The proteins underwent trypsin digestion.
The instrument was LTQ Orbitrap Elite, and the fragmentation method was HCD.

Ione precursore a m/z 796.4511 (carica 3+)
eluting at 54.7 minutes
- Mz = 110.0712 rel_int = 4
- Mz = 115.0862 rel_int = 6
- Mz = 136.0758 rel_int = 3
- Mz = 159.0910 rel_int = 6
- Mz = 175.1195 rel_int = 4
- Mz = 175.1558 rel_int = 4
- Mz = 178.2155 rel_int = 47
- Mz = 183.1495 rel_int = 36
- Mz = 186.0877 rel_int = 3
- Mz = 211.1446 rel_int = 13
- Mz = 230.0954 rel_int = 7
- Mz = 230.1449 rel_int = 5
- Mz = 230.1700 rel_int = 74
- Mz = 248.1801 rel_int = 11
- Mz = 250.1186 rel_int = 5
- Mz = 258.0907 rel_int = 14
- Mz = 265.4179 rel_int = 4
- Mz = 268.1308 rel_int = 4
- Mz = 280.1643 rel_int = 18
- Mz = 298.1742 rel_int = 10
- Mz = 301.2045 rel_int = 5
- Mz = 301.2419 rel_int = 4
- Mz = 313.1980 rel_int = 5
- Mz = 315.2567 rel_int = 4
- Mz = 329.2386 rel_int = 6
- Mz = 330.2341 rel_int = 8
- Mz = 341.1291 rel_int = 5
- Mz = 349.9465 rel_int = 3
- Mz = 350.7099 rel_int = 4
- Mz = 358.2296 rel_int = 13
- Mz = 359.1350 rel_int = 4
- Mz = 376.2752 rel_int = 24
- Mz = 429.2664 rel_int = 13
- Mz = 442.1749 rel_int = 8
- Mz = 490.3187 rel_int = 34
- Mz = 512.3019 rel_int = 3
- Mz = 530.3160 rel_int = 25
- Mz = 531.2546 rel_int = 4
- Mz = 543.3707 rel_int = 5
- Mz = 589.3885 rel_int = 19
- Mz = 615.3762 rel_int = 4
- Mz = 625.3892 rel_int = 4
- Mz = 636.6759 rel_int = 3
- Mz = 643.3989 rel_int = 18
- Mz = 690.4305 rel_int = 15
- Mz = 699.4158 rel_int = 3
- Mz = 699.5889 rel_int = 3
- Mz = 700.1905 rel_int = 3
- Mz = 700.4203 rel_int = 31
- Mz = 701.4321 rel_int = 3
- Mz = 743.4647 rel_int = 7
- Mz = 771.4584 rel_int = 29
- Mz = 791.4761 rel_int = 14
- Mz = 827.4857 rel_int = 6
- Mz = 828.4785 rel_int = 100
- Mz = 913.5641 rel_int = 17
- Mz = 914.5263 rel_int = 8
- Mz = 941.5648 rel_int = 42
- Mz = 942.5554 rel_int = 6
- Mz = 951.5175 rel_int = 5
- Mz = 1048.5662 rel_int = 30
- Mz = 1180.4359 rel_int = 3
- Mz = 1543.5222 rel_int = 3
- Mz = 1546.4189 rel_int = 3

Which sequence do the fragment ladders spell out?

The precursor ion (m/z 796.4511, charge 3+) has a neutral mass of 2386.331 Da.

y series | from C-terminus | start H2O + H+ (19.018):
y1 376.2752: +357.2574 = K(+229.16)
y2 490.3187: +114.0435 = N
y3 589.3885: +99.0698 = V
y4 690.4305: +101.0420 = T
y5 791.4761: +101.0456 = T
y6 951.5175: +160.0414 = C(+57.02)
y7 1048.5662: +97.0487 = P
Step from the final y ion to the whole peptide (MH+): 1338.77 = an unread stretch

Reading the b ions from the N-terminus, with a proton (1.007) as the start:
b1 358.2296: +357.2223 = Q with the terminal +229.16
b2 429.2664: +71.0368 = A
b3 530.3160: +101.0496 = T
b4 643.3989: +113.0829 = L/I
b5 700.4203: +57.0214 = G
b6 771.4584: +71.0381 = A
b7 828.4785: +57.0201 = G
b8 941.5648: +113.0863 = L/I

Between the cleavages of b 941.5648 and y 1048.5662, by the precursor mass: 398.22 = an unread stretch

Reading, N- to C-terminus: (tmt)-QATLGAGL[398.22]PC(cam)TTVNK(tmt) (unresolved stretches are given as masses). Leu and Ile weigh the same, so both are written L.

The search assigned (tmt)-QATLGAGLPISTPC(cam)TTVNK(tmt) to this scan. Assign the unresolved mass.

PIST accounts for the 398.22 gap (calc. 398.217).
Calculated mass 2386.330 Da; observed 2386.331 Da.

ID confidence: high
Matched peaks:
b7	828.48
cleaved tag	230.17
b8	941.56
internal-LP-CO	183.15
y2	490.32
b5	700.42
y7	1048.57
b6	771.46
b3	530.32
y1	376.28
y3	589.39
internal-PIS-H2O	280.16
b4	643.40
a8	913.56
y4	690.43
internal-PC(cam)	258.09
y5	791.48
internal-LP	211.14
b1	358.23
b2	429.27
internal-PIS	298.17
a1	330.23
a6	743.46
internal-PC(cam)-CO	230.10
y6	951.52
b4-H2O	625.39
b3-H2O	512.30
internal-GAG	186.09